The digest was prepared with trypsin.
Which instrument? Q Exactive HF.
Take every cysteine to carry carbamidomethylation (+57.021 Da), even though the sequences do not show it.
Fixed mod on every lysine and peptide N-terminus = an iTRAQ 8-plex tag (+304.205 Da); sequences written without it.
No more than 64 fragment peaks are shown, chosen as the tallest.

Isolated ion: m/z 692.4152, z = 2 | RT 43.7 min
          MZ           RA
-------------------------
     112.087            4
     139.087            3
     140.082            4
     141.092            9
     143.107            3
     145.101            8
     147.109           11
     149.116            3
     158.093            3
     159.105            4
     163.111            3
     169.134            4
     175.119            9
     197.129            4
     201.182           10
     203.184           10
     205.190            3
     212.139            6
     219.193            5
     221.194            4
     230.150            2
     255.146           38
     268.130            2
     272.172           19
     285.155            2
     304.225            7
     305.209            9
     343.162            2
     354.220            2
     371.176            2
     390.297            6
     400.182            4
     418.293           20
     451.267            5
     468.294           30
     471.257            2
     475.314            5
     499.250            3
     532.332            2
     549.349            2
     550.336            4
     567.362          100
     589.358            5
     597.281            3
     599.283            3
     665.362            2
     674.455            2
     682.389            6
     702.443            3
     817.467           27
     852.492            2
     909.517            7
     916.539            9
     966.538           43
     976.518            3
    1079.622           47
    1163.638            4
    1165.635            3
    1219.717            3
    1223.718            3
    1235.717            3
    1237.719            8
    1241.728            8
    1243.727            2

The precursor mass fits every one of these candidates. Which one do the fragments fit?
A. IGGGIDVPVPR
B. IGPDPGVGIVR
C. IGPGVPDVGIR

A, that is, IGGGIDVPVPR. How many b and y ions match? 15 for A, 5 for B and 5 for C.

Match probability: 0.99
Marked peaks: y5 (567.362), y10 (966.538), y2-NH3 (255.146), y4 (468.294), b6 (817.467), b1 (418.293), y2 (272.172), b7 (916.539), y1 (175.119), y9 (909.517), a1 (390.297), y6 (682.389), b4 (589.358), y4-NH3 (451.267), b2 (475.314), int VP (197.129), y5-NH3 (550.336), int VP-CO (169.134), Imm-R-NH3 (112.087), b5 (702.443), y1-NH3 (158.093), int GGID (343.162), int GGGI (285.155), y6-NH3 (665.362), b3 (532.332), y3-NH3 (354.220), y8 (852.492)